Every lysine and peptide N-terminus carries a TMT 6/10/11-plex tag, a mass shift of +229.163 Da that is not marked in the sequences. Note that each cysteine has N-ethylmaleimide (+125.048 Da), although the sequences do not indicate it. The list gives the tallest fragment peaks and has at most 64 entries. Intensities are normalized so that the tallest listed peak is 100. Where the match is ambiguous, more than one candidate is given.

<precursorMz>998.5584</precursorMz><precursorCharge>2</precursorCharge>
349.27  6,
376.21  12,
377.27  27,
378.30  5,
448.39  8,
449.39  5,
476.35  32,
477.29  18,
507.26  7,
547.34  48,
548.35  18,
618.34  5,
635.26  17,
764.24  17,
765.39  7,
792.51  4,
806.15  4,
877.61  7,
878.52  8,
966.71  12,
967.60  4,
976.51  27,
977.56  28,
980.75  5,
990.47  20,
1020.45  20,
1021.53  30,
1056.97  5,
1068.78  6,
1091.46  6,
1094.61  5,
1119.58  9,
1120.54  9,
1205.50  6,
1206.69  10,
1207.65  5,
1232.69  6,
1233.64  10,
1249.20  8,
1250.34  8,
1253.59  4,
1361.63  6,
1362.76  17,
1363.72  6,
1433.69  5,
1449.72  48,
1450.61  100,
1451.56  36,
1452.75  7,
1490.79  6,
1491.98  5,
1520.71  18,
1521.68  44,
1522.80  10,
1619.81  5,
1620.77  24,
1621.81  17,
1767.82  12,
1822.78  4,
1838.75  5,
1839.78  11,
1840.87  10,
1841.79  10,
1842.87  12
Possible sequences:
#1 FVAPFNDVIEQMK, firm
PTMs: only the fixed ones
Elemental formula: C87[13C]8H148N18[15N]2O24S
Calculated mass: 1995.0905 Da
Mass error: +5.9 ppm
Intensity explained: 45%
Cleavages seen: 10 of 12
Protein: BRCA1-associated protein (Brap, Q99MP8)
Observed mass: 1995.102 Da
Order taken from the database: P4-F5, N6-D7
Ions assigned: 376.21 -> y1 +K, 507.26 -> y2 +M, 635.26 -> y3 +Q, 764.24 -> y4 +E, 976.51 -> y6 +VI, 1205.50 -> y8 +ND, 1449.72 -> y10 +PF, 1520.71 -> y11 +A, 1619.81 -> y12 +V, 377.27 -> b1 +F, 476.35 -> b2 +V, 547.34 -> b3 +A, 1020.45 -> b7, 1119.58 -> b8 +V, 1232.69 -> b9 +I, 1361.63 -> b10 +E, 1620.77 -> b12 +QM, 618.34 -> y3-NH3, 349.27 -> a1, 448.39 -> a2, 990.47 -> precursor-NH3++, 378.30 -> b1 isotope, 548.35 -> b3 isotope, 765.39 -> y4 isotope, 1621.81 -> b12 isotope

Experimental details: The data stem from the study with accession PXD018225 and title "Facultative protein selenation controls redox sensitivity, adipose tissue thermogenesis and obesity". The sample derives from Mus musculus. For digestion, trypsin was used. The instrument in this experiment was LTQ Orbitrap Velos; ions were fragmented by CID. Fragment m/z values are accurate only to about 0.5.